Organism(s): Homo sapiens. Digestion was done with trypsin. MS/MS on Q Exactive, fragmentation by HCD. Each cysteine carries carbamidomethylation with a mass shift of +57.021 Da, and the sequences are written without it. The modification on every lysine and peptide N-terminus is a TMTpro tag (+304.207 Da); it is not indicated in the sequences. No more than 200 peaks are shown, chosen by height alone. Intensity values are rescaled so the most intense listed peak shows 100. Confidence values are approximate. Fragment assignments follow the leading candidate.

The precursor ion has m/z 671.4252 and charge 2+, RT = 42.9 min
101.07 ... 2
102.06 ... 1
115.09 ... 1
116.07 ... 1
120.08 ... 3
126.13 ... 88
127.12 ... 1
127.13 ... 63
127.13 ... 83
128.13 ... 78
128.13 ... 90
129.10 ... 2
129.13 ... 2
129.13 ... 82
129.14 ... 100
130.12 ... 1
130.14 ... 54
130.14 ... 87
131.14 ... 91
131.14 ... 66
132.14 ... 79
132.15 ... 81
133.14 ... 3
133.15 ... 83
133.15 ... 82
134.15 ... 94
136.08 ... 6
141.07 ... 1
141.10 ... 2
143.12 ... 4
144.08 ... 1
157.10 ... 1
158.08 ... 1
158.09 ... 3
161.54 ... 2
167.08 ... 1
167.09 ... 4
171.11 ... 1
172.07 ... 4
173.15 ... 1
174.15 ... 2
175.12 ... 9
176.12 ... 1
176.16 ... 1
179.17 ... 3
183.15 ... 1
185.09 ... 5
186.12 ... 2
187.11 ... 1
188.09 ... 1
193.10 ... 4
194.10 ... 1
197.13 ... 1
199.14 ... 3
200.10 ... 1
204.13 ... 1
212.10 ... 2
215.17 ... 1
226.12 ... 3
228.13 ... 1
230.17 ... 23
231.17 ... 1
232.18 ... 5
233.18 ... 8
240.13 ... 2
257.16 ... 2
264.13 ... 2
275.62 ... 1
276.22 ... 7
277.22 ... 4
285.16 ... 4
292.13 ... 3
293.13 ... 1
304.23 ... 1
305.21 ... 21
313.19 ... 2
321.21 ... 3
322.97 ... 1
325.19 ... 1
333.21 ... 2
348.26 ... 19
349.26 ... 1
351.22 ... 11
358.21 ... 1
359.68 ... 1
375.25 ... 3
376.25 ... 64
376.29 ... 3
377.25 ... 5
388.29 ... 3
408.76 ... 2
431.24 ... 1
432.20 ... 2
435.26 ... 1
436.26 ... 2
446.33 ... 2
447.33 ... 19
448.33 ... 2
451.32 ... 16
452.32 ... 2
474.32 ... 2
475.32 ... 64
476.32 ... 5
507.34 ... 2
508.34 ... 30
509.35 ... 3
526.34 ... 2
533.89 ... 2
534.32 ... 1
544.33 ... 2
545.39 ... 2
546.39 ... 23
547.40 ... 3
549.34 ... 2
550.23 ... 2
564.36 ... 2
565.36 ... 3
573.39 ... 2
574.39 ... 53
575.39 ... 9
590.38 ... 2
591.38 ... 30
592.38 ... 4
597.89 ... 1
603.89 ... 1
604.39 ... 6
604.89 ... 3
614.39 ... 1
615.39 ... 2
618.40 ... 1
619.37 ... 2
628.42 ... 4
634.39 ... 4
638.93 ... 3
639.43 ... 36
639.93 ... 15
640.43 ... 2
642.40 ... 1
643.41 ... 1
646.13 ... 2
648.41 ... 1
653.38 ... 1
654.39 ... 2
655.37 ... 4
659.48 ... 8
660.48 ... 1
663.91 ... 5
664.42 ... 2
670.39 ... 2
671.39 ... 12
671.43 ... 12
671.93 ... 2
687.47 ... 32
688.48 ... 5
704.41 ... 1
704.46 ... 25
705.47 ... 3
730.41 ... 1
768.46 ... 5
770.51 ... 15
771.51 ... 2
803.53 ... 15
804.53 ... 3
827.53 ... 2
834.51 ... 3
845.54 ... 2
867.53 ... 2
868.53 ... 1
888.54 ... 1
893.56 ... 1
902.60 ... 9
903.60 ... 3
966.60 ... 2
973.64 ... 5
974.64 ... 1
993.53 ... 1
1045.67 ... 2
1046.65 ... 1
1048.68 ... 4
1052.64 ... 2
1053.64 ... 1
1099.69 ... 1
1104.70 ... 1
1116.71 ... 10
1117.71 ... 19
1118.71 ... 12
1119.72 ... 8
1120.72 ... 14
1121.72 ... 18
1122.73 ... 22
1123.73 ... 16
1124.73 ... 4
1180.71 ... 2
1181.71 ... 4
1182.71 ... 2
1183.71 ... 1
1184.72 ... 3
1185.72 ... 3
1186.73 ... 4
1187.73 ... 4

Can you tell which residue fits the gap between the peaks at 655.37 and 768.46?
The spacing of 113.09 matches leucine or isoleucine (L/I), whose residue mass is 113.08.

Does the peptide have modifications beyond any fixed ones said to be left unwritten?
Yes, the following: oxidation on M5.

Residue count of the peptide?
Residues: 7.

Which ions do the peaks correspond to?
451.32 is y1 +K | 508.34 is y2 +G | 655.37 is y3 +M(ox) | 768.46 is y4 +L | 867.53 is y5 +V | 966.60 is y6 +V | 376.25 is b1 +A | 475.32 is b2 +V | 574.39 is b3 +V | 687.47 is b4 +L | 834.51 is b5 +M(ox) | 591.38 is y3-CH4SO | 704.46 is y4-CH4SO | 803.53 is y5-CH4SO | 902.60 is y6-CH4SO | 770.51 is b5-CH4SO | 827.53 is b6-CH4SO | 348.26 is a1 | 447.33 is a2 | 546.39 is a3 | 659.48 is a4 | 639.43 is parent-CH4SO++ | 671.43 is parent++ | 199.14 is internal VV | 305.21 is tag ion | 126.13 is reporter | 127.12 is reporter | 127.13 is reporter | 127.13 is reporter | 128.13 is reporter | 128.13 is reporter | 129.13 is reporter | 129.13 is reporter | 129.14 is reporter | 130.14 is reporter | 130.14 is reporter | 131.14 is reporter | 131.14 is reporter | 132.14 is reporter | 132.15 is reporter | 133.14 is reporter | 133.15 is reporter | 133.15 is reporter | 134.15 is reporter | 349.26 is a1 iso1 | 377.25 is b1 iso1 | 448.33 is a2 iso1 | 452.32 is y1 iso1 | 476.32 is b2 iso1 | 509.35 is y2 iso1 | 547.40 is a3 iso1 | 575.39 is b3 iso1 | 592.38 is y3-CH4SO iso1 | 639.93 is parent-CH4SO++ iso1 | 640.43 is parent-CH4SO++ iso2 | 660.48 is a4 iso1 | 671.93 is parent++ iso1 | 688.48 is b4 iso1 | 705.47 is y4-CH4SO iso1 | 771.51 is b5-CH4SO iso1 | 804.53 is y5-CH4SO iso1 | 868.53 is y5 iso1 | 903.60 is y6-CH4SO iso1

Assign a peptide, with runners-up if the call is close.
  AVVLM(ox)GK, confident, 99%

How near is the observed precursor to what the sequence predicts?
Theory gives m/z 671.4246; the error is then +0.9 ppm.

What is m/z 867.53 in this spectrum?
mz=867.53; ion=y5; description=the last 5 residues (VLMGK), charge 1+

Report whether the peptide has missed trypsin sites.
No.

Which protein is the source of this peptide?
Large ribosomal subunit protein uL10 (RPLP0, P05388), residues 51 to 57.